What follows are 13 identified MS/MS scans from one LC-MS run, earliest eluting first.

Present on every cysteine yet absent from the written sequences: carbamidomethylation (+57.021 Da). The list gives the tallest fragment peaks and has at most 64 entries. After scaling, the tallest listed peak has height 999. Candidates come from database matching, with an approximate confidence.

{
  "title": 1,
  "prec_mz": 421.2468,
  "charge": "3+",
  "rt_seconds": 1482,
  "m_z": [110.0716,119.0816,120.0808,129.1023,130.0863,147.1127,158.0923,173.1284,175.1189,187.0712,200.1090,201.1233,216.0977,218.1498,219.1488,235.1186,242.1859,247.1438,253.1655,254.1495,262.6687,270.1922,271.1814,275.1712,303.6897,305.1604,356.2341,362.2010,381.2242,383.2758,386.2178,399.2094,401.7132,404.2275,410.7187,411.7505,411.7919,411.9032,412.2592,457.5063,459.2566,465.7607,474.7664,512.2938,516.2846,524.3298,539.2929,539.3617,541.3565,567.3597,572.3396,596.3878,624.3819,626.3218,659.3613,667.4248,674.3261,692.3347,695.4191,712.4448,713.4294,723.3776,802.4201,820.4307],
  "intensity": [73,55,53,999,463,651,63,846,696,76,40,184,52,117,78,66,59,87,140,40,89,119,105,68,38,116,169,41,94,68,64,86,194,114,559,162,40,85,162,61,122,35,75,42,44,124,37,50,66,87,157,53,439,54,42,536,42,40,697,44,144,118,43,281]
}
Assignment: SLIKPPSSAPHK
Estimated confidence: very strong
Marked peaks: imm H (110.0716) | y1-H2O (129.1023) | y1-NH3 (130.0863) | y1 (147.1127) | a2 (173.1284) | b2 (201.1233) | y3 (381.2242) | y8-H2O²⁺ (401.7132) | y8²⁺ (410.7187) | y9-H2O²⁺ (465.7607) | y9²⁺ (474.7664) | y5 (539.2929) | y6 (626.3218) | y7 (723.3776) | y8-H2O (802.4201) | y8 (820.4307)
Looks chimeric with: LRLPSGAK (2+), giving y2 (218.1498) | b2 (270.1922) | y3 (275.1712) | y4 (362.2010) | b3 (383.2758) | y5 (459.2566) | b5 (567.3597) | y6 (572.3396) | b6 (624.3819) | b7 (695.4191)

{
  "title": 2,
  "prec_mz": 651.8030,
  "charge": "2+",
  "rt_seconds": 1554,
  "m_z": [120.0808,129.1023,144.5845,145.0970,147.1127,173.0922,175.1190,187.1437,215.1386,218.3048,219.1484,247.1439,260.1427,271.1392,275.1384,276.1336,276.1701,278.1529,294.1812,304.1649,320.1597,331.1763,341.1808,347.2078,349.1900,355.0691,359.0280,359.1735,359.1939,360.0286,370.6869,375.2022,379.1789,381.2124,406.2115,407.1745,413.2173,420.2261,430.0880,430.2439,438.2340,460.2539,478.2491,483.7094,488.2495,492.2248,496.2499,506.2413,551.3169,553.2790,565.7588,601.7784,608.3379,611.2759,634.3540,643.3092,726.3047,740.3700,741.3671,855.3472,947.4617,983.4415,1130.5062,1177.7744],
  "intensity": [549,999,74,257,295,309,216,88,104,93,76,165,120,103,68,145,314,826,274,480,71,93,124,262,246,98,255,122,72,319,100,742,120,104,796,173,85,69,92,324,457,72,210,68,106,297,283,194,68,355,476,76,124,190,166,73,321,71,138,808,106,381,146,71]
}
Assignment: TAFKEDDAYSR
Estimated confidence: very strong
Marked peaks: imm F (120.0808) | a2 (145.0970) | b2 (173.0922) | y1 (175.1190) | b3 (320.1597) | internal AFK (347.2078) | b4-H2O (430.2439) | y8-NH3²⁺ (483.7094) | y8²⁺ (492.2248) | y4 (496.2499) | y9²⁺ (565.7588) | y5 (611.2759) | y6 (726.3047) | y7 (855.3472) | y8 (983.4415) | y9 (1130.5062)

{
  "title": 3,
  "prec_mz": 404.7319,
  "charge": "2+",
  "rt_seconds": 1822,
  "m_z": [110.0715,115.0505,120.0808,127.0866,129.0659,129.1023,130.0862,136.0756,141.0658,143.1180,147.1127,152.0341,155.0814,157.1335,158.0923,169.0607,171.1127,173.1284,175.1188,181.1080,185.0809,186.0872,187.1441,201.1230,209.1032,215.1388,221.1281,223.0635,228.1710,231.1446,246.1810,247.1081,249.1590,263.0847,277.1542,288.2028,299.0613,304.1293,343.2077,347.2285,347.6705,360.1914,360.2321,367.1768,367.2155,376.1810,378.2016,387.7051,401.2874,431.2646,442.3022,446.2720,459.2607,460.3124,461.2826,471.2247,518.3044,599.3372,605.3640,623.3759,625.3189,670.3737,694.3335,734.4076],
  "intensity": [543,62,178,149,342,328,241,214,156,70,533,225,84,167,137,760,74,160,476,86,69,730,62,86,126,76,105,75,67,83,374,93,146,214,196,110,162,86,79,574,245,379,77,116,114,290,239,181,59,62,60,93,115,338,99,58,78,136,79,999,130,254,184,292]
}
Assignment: GQYLTVK
Estimated confidence: very strong
Marked peaks: y1-H2O (129.1023) | y1-NH3 (130.0862) | imm Y (136.0756) | y1 (147.1127) | a2 (158.0923) | b2-NH3 (169.0607) | internal TV-CO (173.1284) | b2 (186.0872) | internal LT-CO (187.1441) | internal TV (201.1230) | internal LT (215.1388) | y2-H2O (228.1710) | y2 (246.1810) | internal YL-CO (249.1590) | internal YL (277.1542) | y3 (347.2285) | internal YLT-H2O (360.1914) | y6-H2O²⁺ (367.2155) | internal YLT (378.2016) | y4-H2O (442.3022) | y4 (460.3124) | y5-H2O (605.3640) | y5 (623.3759) | y6-NH3 (734.4076)

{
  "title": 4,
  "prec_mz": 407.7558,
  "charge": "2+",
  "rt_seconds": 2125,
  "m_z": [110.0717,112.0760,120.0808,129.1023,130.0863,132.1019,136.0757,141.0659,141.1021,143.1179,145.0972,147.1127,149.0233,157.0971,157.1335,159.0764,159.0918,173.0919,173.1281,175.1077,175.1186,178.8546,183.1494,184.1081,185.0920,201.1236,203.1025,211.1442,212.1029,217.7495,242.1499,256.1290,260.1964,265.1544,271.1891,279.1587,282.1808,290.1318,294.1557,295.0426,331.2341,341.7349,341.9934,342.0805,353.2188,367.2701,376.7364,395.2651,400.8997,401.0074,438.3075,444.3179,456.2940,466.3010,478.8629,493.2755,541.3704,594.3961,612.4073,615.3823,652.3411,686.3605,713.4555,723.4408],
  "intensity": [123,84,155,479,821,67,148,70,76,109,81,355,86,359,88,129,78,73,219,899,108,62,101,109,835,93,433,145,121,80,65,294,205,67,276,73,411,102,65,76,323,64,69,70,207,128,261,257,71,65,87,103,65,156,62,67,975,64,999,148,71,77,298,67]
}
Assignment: TTAPLALK
Estimated confidence: very strong
Marked peaks: y1-H2O (129.1023) | y1-NH3 (130.0863) | internal TA-CO (145.0972) | y1 (147.1127) | internal TA (173.0919) | a2 (175.1077) | internal PL-CO (183.1494) | b2-H2O (185.0920) | b2 (203.1025) | internal PL (211.1442) | b3-H2O (256.1290) | y2 (260.1964) | y5²⁺ (271.1891) | internal APL (282.1808) | y3 (331.2341) | internal APLA (353.2188) | internal PLAL (395.2651) | y4 (444.3179) | y5 (541.3704) | y6 (612.4073) | y7 (713.4555)

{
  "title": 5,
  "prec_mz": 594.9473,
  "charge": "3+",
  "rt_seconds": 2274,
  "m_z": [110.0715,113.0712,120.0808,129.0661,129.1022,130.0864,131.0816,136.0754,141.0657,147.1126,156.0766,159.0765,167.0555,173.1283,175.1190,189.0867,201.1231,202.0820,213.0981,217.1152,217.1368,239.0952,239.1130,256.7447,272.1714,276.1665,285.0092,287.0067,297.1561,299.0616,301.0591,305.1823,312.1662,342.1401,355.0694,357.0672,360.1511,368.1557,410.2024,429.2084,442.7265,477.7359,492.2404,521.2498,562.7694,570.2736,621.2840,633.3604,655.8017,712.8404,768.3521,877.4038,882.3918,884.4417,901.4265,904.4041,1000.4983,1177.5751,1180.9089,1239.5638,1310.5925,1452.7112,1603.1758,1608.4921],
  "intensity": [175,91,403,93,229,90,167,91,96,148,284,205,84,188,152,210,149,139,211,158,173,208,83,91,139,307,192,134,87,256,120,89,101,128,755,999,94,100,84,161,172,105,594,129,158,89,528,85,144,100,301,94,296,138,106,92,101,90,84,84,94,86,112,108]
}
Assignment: GTNSIADK[GG]NFESETR
Estimated confidence: very strong
Marked peaks: imm F (120.0808) | a2 (131.0816) | b2-H2O (141.0657) | b2 (159.0765) | y1 (175.1190) | y2 (276.1665) | b4-H2O (342.1401) | b4 (360.1511) | internal ADK[GG] (429.2084) | y4 (492.2404) | y8²⁺ (562.7694) | y5 (621.2840) | y10²⁺ (655.8017) | y6 (768.3521) | y7 (882.3918) | y9 (1239.5638) | y10 (1310.5925)

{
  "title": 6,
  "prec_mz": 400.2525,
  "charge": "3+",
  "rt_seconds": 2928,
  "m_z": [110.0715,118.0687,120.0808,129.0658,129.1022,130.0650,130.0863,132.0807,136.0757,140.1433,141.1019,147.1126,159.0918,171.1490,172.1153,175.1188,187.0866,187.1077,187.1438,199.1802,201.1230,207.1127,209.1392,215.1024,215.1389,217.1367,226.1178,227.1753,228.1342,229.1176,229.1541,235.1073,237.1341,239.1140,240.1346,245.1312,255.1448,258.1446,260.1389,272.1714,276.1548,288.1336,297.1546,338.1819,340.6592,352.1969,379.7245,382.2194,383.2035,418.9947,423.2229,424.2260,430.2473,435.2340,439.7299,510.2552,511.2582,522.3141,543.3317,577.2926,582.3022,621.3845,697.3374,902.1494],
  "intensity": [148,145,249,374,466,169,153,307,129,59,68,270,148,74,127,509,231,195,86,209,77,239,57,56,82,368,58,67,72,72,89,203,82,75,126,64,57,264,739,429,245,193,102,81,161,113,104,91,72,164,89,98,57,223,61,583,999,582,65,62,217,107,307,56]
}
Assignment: ILLTHVPLHR
Estimated confidence: very strong
Marked peaks: imm H (110.0715) | y1 (175.1188) | a2 (199.1802) | b2 (227.1753) | y6²⁺ (379.7245) | y7²⁺ (430.2473) | y4 (522.3141) | y9²⁺ (543.3317) | y5 (621.3845)

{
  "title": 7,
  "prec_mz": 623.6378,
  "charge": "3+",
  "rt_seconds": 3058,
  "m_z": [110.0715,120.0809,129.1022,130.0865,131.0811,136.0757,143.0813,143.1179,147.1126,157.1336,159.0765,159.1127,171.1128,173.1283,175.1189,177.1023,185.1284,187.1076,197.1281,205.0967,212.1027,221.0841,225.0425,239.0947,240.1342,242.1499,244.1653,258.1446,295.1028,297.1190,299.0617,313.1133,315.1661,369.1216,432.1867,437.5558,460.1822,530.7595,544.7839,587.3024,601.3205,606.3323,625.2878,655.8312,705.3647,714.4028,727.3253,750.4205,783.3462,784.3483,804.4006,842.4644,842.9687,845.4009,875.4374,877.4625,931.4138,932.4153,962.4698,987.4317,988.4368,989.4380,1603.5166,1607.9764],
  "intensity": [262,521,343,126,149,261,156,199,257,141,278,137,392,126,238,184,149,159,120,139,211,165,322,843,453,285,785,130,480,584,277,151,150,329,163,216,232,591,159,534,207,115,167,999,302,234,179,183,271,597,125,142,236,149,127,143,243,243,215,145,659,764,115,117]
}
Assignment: [Gln->pyro-Glu]-QGQYVHLGGGRDETVGGR
Estimated confidence: strong
Marked peaks: imm H (110.0715) | imm Y (136.0757) | y1 (175.1189) | b3 (297.1190) | a4 (432.1867) | b4 (460.1822) | y11²⁺ (530.7595) | y12²⁺ (587.3024) | y13²⁺ (655.8312) | y14²⁺ (705.3647)
Looks chimeric with: ASVGFGGSCFQK (2+), giving y1 (147.1126) | b2 (159.0765) | b3 (258.1446) | b4 (315.1661) | y7 (783.3462) | y9 (987.4317)

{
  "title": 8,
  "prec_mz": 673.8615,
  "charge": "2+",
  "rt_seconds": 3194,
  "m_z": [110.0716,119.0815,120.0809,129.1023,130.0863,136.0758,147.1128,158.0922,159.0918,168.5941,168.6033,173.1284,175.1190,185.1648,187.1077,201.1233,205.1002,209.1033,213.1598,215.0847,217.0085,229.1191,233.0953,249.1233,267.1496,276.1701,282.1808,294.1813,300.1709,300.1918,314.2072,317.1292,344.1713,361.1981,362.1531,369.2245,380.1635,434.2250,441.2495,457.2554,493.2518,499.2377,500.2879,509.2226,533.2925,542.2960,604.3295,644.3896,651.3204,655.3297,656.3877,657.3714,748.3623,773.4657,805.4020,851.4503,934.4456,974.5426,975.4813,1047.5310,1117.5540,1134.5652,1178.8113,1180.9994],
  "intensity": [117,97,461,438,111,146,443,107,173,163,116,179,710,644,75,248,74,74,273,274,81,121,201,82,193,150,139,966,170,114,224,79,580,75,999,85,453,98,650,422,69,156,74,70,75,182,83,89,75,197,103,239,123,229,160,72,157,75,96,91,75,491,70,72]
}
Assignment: IVSLENSAVDATK
Estimated confidence: very strong
Marked peaks: y1-H2O (129.1023) | y1-NH3 (130.0863) | y1 (147.1128) | a2 (185.1648) | b2 (213.1598) | b3-H2O (282.1808) | b3 (300.1918) | y4 (434.2250) | y5 (533.2925) | y6 (604.3295) | y8 (805.4020) | y9 (934.4456) | y10 (1047.5310) | y11 (1134.5652)

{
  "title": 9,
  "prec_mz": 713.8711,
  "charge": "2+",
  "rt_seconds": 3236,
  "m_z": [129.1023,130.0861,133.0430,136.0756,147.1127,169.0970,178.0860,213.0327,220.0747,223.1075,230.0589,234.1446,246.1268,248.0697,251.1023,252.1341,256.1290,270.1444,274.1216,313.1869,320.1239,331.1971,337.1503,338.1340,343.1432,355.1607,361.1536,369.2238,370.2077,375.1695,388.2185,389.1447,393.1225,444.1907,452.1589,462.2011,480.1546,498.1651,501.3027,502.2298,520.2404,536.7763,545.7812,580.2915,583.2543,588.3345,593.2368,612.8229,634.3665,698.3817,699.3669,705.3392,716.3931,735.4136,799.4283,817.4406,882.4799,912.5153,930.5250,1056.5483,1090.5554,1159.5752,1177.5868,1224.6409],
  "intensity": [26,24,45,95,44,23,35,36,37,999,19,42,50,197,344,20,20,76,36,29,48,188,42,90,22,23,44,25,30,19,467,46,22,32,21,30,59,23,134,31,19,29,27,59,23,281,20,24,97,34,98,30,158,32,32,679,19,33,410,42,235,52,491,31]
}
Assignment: TTPASSFTPPAPPR
Estimated confidence: strong
Marked peaks: y3 (369.2238) | y12²⁺ (612.8229) | y6 (634.3665) | y7 (735.4136) | y8 (882.4799) | y10 (1056.5483) | y12 (1224.6409)
Looks chimeric with: SYSCLTQSLGPSK (2+), giving y1 (147.1127) | y2 (234.1446) | b2 (251.1023) | y3 (331.1971) | b3 (338.1340) | y4 (388.2185) | b4 (498.1651) | y5 (501.3027) | y6 (588.3345) | y7 (716.3931) | y8 (817.4406) | y9 (930.5250) | y10 (1090.5554) | y11 (1177.5868)

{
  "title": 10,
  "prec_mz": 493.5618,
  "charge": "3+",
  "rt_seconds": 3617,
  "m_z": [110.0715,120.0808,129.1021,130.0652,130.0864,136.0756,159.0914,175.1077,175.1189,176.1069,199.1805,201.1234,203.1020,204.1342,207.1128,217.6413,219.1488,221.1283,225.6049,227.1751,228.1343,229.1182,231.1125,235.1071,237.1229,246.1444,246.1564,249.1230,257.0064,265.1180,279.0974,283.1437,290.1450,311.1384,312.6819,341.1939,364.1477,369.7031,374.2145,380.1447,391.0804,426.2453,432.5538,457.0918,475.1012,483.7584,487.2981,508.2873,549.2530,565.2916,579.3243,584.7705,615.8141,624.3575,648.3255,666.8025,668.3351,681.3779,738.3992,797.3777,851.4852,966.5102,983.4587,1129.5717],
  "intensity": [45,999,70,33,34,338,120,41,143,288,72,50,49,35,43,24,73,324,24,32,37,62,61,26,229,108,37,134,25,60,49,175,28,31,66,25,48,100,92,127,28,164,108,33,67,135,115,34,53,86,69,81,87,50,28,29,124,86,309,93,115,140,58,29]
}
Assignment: FYANWESYKDR
Estimated confidence: very strong
Marked peaks: imm F (120.0808) | imm Y (136.0756) | imm W (159.0914) | y1 (175.1189) | a2 (283.1437) | y2 (290.1450) | b2 (311.1384) | internal ESY (380.1447) | y8²⁺ (549.2530) | y9²⁺ (584.7705) | y5 (668.3351) | y6 (797.3777) | y7 (983.4587)
Looks chimeric with: FTTYDLGGHLQAR (3+), giving y2 (246.1564) | b2 (249.1230) | y3 (374.2145) | y4 (487.2981) | y5 (624.3575) | y6 (681.3779) | y7 (738.3992) | y8 (851.4852) | y9 (966.5102) | y10 (1129.5717)

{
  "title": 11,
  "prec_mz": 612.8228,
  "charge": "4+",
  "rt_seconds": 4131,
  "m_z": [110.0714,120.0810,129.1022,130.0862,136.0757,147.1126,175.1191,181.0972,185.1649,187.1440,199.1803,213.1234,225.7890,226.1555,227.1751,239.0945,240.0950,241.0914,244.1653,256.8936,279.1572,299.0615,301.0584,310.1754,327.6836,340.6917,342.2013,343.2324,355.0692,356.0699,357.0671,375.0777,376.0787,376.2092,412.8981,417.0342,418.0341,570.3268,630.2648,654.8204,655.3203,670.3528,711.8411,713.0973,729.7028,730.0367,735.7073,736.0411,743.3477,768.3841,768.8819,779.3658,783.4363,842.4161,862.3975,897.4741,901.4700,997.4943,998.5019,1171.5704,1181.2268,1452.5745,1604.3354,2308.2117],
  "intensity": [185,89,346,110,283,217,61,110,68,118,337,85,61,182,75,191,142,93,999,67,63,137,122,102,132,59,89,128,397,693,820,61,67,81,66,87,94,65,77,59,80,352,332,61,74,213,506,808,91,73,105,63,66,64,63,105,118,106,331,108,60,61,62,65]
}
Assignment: RPDCTLVTLDHNIPTSIRDPK
Estimated confidence: strong
Marked peaks: imm H (110.0714) | y1-H2O (129.1022) | y1-NH3 (130.0862) | y1 (147.1126) | y2-H2O (226.1555) | y2 (244.1653) | b5 (630.2648) | b11²⁺ (654.8204) | b11²⁺ iso1 (655.3203) | internal PTSIRD (670.3528) | b12²⁺ (711.8411) | b19³⁺ (735.7073) | b19³⁺ iso1 (736.0411) | b6 (743.3477) | b13²⁺ (768.3841) | b13²⁺ iso1 (768.8819) | b7 (842.4161) | b10 (1171.5704)

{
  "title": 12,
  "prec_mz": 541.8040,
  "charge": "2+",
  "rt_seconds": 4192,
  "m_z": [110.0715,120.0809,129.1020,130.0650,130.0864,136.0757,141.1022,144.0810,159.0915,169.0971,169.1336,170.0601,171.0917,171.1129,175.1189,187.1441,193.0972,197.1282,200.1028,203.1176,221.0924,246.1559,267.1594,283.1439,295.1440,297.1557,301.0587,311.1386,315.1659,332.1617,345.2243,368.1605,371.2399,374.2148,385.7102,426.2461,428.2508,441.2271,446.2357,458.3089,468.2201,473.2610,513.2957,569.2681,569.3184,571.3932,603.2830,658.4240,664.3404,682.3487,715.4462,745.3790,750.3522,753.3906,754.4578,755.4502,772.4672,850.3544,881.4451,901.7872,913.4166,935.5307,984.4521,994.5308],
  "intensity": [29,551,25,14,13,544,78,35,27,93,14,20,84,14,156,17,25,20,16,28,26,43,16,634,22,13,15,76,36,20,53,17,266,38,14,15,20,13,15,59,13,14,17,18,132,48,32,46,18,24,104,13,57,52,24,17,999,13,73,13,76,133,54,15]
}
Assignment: FYGGSLIVAR
Estimated confidence: very strong
Marked peaks: imm F (120.0809) | imm Y (136.0757) | internal VA (171.1129) | y1 (175.1189) | internal YG-CO (193.0972) | internal YG (221.0924) | y2 (246.1559) | a2 (283.1439) | b2 (311.1386) | internal GGSL (315.1659) | y3 (345.2243) | b3 (368.1605) | y4 (458.3089) | y5 (571.3932) | y6 (658.4240) | y7 (715.4462) | y8-H2O (754.4578) | y8 (772.4672) | y9 (935.5307)

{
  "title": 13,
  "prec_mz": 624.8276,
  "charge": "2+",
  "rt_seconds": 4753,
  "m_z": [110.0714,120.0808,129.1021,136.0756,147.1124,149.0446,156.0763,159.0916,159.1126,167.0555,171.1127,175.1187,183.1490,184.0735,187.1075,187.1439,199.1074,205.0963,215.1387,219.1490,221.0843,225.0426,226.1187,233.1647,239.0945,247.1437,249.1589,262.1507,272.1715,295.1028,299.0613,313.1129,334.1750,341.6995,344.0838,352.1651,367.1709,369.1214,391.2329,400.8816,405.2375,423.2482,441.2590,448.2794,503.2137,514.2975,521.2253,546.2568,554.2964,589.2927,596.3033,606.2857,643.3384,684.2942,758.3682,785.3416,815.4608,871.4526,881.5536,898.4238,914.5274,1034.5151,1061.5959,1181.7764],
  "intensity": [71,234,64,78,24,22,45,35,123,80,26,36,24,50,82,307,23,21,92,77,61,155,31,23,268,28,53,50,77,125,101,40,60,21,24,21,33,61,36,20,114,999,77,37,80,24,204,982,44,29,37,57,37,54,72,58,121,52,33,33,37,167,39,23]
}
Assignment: TIYLDELEPR
Estimated confidence: very strong
Marked peaks: imm Y (136.0756) | y1 (175.1187) | a2 (187.1439) | b2 (215.1387) | y2 (272.1715) | y4 (514.2975) | y5 (643.3384) | y6 (758.3682) | y7 (871.4526) | y8 (1034.5151)
Looks chimeric with: GFFLTGSYDSR (2+), giving b2 (205.0963) | y2 (262.1507) | b3 (352.1651) | y6 (684.2942) | y7 (785.3416) | y8 (898.4238)

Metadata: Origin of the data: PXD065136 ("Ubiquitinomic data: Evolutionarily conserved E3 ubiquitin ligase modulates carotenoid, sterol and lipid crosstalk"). Source organism: Phaffia rhodozyma. The study asks how the E3 ubiquitin ligase PTR1 regulates carotenoid, sterol and lipid metabolism in the astaxanthin-producing yeast Xanthophyllomyces dendrorhous. Ubiquitinated peptides from wild-type strain CBS 6938 cells were compared with those from a PTR1-disrupted mutant. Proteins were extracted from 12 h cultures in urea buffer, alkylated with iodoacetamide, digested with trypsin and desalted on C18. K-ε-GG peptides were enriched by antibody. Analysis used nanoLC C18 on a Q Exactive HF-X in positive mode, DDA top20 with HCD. The sample: strain: CBS 6938; material: cells; time: 12 h culture; extract: K-ε-GG ubiquitin remnant peptide enrichment. Digestion protease: trypsin. The fragmentation method was HCD, and the measurements were made on Q Exactive HF-X.